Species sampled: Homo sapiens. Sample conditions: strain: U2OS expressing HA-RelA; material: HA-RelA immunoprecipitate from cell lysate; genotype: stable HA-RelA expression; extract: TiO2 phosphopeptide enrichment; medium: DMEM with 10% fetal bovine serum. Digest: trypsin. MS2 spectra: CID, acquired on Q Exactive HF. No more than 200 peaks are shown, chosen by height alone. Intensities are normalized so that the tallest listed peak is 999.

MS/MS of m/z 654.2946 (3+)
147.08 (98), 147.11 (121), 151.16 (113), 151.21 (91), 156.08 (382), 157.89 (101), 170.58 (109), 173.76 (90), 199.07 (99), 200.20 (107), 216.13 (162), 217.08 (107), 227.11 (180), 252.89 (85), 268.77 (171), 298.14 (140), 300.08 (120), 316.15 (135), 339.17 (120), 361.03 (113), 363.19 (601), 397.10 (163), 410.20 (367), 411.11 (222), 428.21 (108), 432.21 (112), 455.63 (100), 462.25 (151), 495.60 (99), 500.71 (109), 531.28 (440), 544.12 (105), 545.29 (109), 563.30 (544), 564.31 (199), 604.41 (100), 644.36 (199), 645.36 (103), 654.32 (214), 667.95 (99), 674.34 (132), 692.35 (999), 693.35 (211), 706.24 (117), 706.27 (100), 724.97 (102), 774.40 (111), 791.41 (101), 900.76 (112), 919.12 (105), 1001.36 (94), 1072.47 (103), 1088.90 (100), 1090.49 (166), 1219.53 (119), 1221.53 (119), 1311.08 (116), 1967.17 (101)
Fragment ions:
  692.35 y6
  363.19 y3
  563.30 y5
  531.28 b5
  693.35 y6 M+1
  644.36 b6
  564.31 y5 M+1
  1090.49 y10-H3PO4
  216.13 b2
  462.25 y4
  298.14 int SEV-H2O
  316.15 int SEV
  674.34 y6-H2O
  147.11 y1
  1219.53 y11-H3PO4
  432.21 b4
  545.29 y5-H2O
  217.08 int SE
  1072.47 b10-H3PO4
  645.36 b6 M+1
  791.41 y7
  199.07 int SE-H2O
ID: SKSEVIEDS[+79.9663]DVETVSEK
Confidence: firm
Competing matches: none found
PTMs: phosphorylation on S9; Calculated monoisotopic mass: 1959.8562 Da; Error: +3.0 ppm; Explained intensity: 52%; Backbone bonds with an ion: 10 of 16; Protein's organism: Homo sapiens; Precursor neutral mass: 1959.862 Da